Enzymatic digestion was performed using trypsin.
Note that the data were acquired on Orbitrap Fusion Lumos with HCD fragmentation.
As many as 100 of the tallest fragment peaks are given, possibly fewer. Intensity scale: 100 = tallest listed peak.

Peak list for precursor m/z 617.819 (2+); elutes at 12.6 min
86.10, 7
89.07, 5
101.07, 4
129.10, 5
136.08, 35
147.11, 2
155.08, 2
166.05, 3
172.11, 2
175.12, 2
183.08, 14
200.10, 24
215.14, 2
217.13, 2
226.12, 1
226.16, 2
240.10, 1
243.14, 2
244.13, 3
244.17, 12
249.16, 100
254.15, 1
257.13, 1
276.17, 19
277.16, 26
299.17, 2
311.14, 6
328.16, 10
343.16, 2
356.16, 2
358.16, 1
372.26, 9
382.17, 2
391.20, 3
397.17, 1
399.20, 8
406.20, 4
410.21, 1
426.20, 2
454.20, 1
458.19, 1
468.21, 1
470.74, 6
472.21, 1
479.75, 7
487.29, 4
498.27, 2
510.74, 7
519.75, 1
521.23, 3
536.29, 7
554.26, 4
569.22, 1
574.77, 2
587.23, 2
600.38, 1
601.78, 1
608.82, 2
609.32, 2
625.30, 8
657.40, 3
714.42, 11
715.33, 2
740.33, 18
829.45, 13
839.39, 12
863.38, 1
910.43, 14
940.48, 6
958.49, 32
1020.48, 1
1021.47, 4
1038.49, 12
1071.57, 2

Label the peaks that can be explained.
147.11  y1 +K
244.17  y2 +P
372.26  y3 +K
487.29  y4 +D
600.38  y5 +I
657.40  y6 +G
714.42  y7 +G
829.45  y8 +D
958.49  y9 +E
479.75  y9++
1071.57  y10 +I
536.29  y10++
277.16  b2 +YI
406.20  b3 +E
521.23  b4 +D
863.38  b8
129.10  y1-H2O
226.16  y2-H2O
940.48  y9-H2O
470.74  y9-H2O++
249.16  a2
608.82  precursor-H2O++
215.14  internal-IE-CO
243.14  internal-IE
244.13  internal-DK
343.16  internal-DGGI
358.16  internal-IED
86.10  imm. L/I
136.08  imm. Y
609.32  precursor-H2O++ iso1

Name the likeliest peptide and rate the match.
YIEDGGIDKPK (0.99)

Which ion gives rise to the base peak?
It is a2 at m/z 249.16: the first 2 residues (YI), charge 1+, minus CO.